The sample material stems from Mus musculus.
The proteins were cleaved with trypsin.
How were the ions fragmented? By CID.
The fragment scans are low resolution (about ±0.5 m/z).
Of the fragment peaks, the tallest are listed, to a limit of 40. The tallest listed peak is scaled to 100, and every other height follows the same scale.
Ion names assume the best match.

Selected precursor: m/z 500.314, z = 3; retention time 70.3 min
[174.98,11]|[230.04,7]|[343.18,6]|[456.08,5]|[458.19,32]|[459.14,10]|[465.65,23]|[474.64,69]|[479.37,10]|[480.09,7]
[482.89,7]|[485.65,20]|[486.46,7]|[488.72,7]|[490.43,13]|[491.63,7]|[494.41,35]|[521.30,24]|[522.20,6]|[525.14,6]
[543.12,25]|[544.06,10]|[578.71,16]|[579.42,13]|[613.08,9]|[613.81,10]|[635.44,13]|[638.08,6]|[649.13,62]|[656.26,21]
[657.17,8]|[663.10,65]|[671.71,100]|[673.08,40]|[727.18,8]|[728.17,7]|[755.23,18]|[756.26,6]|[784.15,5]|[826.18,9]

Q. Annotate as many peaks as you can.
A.
174.98	y1
458.19	y4
578.71	y11(2+)
456.08	b2
543.12	b3
656.26	b4
727.18	b5
521.30	b8(2+)
613.81	b10(2+)
663.10	b11(2+)
755.23	y7-NH3
525.14	b3-H2O
494.41	prec-H2O(3+)
459.14	y4+i
544.06	b3+i
657.17	b4+i
756.26	y7-NH3+i

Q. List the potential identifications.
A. (+229.16)-LLSIAGTRPSVR (confidence 99%)

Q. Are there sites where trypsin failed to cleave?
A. It has none.